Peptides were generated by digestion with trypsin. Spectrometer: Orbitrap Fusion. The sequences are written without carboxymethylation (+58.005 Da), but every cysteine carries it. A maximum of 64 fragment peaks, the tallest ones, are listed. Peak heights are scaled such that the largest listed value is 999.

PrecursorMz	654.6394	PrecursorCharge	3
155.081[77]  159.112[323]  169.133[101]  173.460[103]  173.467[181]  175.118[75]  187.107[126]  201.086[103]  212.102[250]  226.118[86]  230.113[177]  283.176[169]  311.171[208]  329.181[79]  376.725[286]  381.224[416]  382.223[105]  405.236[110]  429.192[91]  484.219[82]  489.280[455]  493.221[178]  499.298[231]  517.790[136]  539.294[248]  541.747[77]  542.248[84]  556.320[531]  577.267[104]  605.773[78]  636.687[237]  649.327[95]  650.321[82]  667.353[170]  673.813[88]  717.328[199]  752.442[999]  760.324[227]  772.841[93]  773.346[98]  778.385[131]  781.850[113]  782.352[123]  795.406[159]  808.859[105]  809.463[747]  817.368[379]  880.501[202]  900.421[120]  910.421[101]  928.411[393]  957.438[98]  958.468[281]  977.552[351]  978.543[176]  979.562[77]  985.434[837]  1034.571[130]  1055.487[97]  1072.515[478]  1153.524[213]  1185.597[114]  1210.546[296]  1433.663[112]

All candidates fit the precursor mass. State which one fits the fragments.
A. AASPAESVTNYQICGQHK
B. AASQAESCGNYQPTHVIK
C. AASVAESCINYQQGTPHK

C.

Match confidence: 99%
Annotated peaks: 1072.52 is y9+ | 381.22 is y3+ | 817.37 is y14++ | 958.47 is y8+ | 212.10 is b3-H2O+ | 539.29 is y5+ | 311.17 is b4-H2O+ | 717.33 is y12++ | 230.11 is b3+ | 667.35 is y6+ | 795.41 is y7+ | 778.39 is y7-NH3+ | 782.35 is y13++ isotope | 1185.60 is y10+ | 781.85 is y13++ | 1433.66 is y12+ | 808.86 is y14-NH3++ | 910.42 is y16++ | 773.35 is y13-NH3++ | 1055.49 is y9-NH3+ | 772.84 is y13-H2O++ | 673.81 is y11++ | 650.32 is y6-NH3+ | 329.18 is b4+
Probably mixed in: SGDRGETGPAGPAGPVGPVGAR, charge 3, m/z 654.66; its peaks: 175.12 is y1+ | 499.30 is y5+ | 556.32 is y6+ | 752.44 is y8+ | 760.32 is b8+ | 809.46 is y9+ | 880.50 is y10+ | 928.41 is b10+ | 977.55 is y11+ | 985.43 is b11+ | 1034.57 is y12+ | 1153.52 is b13+ | 1210.55 is b14+